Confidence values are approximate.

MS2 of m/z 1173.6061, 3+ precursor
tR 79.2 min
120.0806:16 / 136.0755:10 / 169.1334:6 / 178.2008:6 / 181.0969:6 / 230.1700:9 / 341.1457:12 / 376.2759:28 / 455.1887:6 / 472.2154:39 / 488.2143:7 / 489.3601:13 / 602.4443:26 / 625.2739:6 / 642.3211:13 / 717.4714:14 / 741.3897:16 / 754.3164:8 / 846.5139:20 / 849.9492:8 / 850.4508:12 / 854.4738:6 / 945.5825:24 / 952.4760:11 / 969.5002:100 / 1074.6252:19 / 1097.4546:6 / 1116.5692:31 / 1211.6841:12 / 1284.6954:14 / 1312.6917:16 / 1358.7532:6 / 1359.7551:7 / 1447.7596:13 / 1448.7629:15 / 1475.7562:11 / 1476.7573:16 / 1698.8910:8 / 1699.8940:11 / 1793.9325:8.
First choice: RAEDGIVLDFPVYPTFPQDFHEVEDLIK[TMT6plex]
Assignment confidence: 0.99
Mods: a TMT 6/10/11-plex tag on K28; Formula: C161[13C]4H245N36[15N]O48; Theoretical neutral mass: 3517.7972 Da; Cleavages seen: 18 of 27; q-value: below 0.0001; Protein's organism: Mus musculus; Precursor neutral mass: 3517.796 Da; Stretches of unproven order: R1-D4, G5-I6, P11-V12, P14-F16, P17-D19
Peak labels:
- 120.0806: imm. F
- 136.0755: imm. Y
- 230.1700: intact tag
- 341.1457: internal PQD
- 376.2759: y(1)
- 455.1887: b(4)-NH3
- 472.2154: b(4)
- 488.2143: internal FPQD
- 489.3601: y(2)
- 602.4443: y(3)
- 625.2739: internal PQDFH
- 642.3211: b(6)
- 717.4714: y(4)
- 741.3897: b(7)
- 754.3164: internal PQDFHE
- 846.5139: y(5)
- 849.9492: y(12)++
- 850.4508: y(12)++ 13C
- 854.4738: b(8)
- 945.5825: y(6)
- 952.4760: b(9)-NH3
- 969.5002: b(9)
- 1074.6252: y(7)
- 1116.5692: b(10)
- 1211.6841: y(8)
- 1284.6954: a(12)
- 1312.6917: b(12)
- 1358.7532: y(9)
- 1359.7551: y(9) 13C
- 1447.7596: a(13)
- 1448.7629: a(13) 13C
- 1475.7562: b(13)
- 1476.7573: b(13) 13C
- 1698.8910: y(12)
- 1699.8940: y(12) 13C

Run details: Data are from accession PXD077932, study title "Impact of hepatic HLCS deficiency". Sample: Mus musculus. Proteins were subjected to digestion with trypsin. For these measurements the instrument was Orbitrap Fusion Lumos and fragmentation was done by HCD.